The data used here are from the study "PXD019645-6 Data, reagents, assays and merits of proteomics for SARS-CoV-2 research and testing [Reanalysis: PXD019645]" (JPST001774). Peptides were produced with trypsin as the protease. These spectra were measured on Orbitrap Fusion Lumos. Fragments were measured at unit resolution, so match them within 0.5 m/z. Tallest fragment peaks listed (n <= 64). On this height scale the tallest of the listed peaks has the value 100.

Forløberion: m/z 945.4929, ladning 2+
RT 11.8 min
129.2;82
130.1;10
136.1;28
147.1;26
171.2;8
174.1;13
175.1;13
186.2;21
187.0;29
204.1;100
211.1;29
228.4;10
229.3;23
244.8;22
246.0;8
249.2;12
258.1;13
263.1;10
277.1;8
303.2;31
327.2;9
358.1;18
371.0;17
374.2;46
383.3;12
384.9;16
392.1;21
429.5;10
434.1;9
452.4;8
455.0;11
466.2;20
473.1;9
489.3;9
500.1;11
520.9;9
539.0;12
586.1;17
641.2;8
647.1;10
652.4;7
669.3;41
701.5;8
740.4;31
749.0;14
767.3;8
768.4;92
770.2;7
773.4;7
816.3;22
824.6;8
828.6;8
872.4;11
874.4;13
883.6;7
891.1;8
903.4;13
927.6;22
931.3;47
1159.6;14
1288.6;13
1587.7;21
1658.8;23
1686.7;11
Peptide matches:
1) ARAPC(cam)IVYIDEIDAVGK 99%
PTMs: carbamidomethylation on C5
Theoretical neutral mass: 1888.9717 Da
Error: -0.2 ppm
Cleavages seen: 10 of 16
Measured neutral mass: 1888.971 Da
Residues whose order the peaks leave open: A1-I6, I9-D10
Annotated peaks: 147.1 -> y_1 +K | 204.1 -> y_2 +G | 303.2 -> y_3 +V | 374.2 -> y_4 +A | 489.3 -> y_5 +D | 669.3 -> b_6 | 768.4 -> b_7 +V | 931.3 -> b_8 +Y | 466.2 -> b_8^2 | 1159.6 -> b_10 +ID | 1288.6 -> b_11 +E | 701.5 -> b_12^2 +I | 1587.7 -> b_14 +DA | 1686.7 -> b_15 +V | 872.4 -> b_16^2 +G | 129.2 -> y_1-18 | 187.0 -> y_2-17 | 828.6 -> y_8-18 | 211.1 -> b_2-17 | 652.4 -> b_6-17 | 641.2 -> a_6 | 740.4 -> a_7 | 903.4 -> a_8 | 1658.8 -> a_15 | 136.1 -> imm Y